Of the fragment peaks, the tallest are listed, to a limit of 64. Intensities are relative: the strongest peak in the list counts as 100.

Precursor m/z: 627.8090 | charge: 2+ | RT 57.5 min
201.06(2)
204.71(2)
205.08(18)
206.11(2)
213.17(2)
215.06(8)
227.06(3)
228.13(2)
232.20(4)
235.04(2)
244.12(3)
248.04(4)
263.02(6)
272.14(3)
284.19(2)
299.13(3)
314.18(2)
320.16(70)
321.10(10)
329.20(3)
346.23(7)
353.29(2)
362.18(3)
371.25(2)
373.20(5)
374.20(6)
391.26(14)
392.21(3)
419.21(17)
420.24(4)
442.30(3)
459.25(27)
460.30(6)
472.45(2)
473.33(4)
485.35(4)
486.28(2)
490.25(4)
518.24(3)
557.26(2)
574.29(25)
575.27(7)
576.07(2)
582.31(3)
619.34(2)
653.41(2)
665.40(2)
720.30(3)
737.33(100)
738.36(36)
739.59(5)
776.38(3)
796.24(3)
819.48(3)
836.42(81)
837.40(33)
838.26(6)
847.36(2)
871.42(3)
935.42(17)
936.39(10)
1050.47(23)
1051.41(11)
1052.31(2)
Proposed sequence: GFDVVYDINGR - 99%
PTMs: none
Formula: C56H83N15O18
Theoretical neutral mass: 1253.6041 Da
Mass error: -0.5 ppm
Intensity explained: 83%
Bond coverage: 8 of 10
Observed mass: 1253.603 Da
Cleavage: one end was not made by the enzyme
Residues whose order the peaks leave open: G1-F2, G10-R11
Peaks accounted for: y2 (232.20), y3 (346.23), y4 (459.25), y5 (574.29), y6 (737.33), y7 (836.42), y8 (935.42), y9 (1050.47), b2 (205.08), b3 (320.16), b4 (419.21), b5 (518.24), b7 (796.24), y2-NH3 (215.06), y3-NH3 (329.20), y4-NH3 (442.30), y5-NH3 (557.26), y6-NH3 (720.30), y7-NH3 (819.48), a4 (391.26), a5 (490.25), b4 M+1 (420.24), y4 M+1 (460.30), y5 M+1 (575.27), y6 M+1 (738.36), y7 M+1 (837.40), y8 M+1 (936.39), y9 M+1 (1051.41)

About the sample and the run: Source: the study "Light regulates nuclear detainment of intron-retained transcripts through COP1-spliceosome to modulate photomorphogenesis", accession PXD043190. The sample was prepared from Arabidopsis thaliana. Experimental condition: genotype: DCS6 overexpression (YFP tag); treatment: immunoprecipitation bait DCS6 (YFP tag). enzyme=trypsin. Instrument used: Orbitrap Fusion. Fragmentation used: HCD. The fragment scans are low resolution (about ±0.5 m/z).